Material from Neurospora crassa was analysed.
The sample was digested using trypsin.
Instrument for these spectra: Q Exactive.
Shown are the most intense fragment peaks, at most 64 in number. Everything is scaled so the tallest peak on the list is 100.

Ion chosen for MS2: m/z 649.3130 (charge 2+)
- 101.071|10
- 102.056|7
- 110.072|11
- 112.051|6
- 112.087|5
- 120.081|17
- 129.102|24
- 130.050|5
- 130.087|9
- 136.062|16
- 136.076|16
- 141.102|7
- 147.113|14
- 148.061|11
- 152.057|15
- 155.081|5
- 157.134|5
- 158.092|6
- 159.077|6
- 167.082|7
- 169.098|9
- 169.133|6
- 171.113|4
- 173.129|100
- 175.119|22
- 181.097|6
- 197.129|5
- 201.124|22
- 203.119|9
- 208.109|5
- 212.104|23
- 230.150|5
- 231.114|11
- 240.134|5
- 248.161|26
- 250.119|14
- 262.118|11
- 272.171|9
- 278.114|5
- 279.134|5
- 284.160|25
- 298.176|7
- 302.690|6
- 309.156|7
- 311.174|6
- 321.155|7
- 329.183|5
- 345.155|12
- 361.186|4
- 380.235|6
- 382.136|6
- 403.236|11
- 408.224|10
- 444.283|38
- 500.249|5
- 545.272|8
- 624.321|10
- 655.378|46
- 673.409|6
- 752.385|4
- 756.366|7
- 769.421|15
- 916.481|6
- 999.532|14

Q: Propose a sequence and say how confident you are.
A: TVT(ph)FNPNPVTK (prob. 0.98)

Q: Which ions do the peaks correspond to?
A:
mz,ion
147.113,y(1)
248.161,y(2)
444.283,y(4)
655.378,y(6)
769.421,y(7)
916.481,y(8)
201.124,b(2)
382.136,b(3)
129.102,y(1)-H2O
130.087,y(1)-NH3
230.150,y(2)-H2O
999.532,y(9)-H3PO4
284.160,b(3)-H3PO4
545.272,b(5)-H3PO4
756.366,b(7)-H3PO4
173.129,a(2)
169.133,internal PV-CO
197.129,internal PV
212.104,internal NP
262.118,internal FN
298.176,internal PVT
309.156,internal PNP
311.174,internal NPV
408.224,internal PNPV
120.081,imm F

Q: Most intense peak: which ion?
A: What appears at m/z 173.129 is a(2), namely the first 2 residues (TV), charge 1+, minus CO.